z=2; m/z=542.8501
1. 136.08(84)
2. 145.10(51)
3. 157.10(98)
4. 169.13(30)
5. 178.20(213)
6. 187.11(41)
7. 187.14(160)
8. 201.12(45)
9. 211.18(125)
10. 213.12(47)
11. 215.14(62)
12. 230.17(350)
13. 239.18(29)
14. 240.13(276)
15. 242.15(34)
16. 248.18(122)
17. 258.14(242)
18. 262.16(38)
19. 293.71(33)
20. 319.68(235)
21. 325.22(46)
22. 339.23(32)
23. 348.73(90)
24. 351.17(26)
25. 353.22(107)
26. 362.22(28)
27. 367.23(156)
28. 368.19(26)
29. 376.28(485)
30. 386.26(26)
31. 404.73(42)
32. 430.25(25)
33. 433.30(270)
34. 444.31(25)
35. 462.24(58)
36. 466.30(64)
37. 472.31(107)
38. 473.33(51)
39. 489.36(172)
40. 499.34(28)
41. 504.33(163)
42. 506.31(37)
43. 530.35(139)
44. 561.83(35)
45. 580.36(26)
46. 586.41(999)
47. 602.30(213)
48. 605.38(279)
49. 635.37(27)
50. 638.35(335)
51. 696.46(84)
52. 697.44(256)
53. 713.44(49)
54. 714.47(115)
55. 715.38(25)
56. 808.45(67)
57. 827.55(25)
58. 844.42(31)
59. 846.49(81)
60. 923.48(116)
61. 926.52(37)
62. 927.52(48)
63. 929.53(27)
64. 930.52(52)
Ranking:
#1 GVTIQPLK(tmt)	0.99
Mods: a TMT 6/10/11-plex tag on K8
Calculated mass: 1083.6855 Da
Precursor mass error: +0.1 ppm
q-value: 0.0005
Protein match: Large ribosomal subunit protein uL15m (Mrpl15, Q9CPR5)
Taxon: Mus musculus
Precursor neutral mass: 1083.686 Da
Residues whose order the peaks leave open: G1-V2
Labelled peaks: 376.28 y1 | 489.36 y2 | 586.41 y3 | 714.47 y4 | 827.55 y5 | 157.10 b2 | 258.14 b3 | 696.46 y4-H2O | 697.44 y4-NH3 | 240.13 b3-H2O | 353.22 b4-H2O | 230.17 whole tag

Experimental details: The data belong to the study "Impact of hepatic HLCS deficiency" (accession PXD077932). The sample was obtained from Mus musculus. Protease for the digest: trypsin. Which instrument and fragmentation? Orbitrap Fusion Lumos and HCD.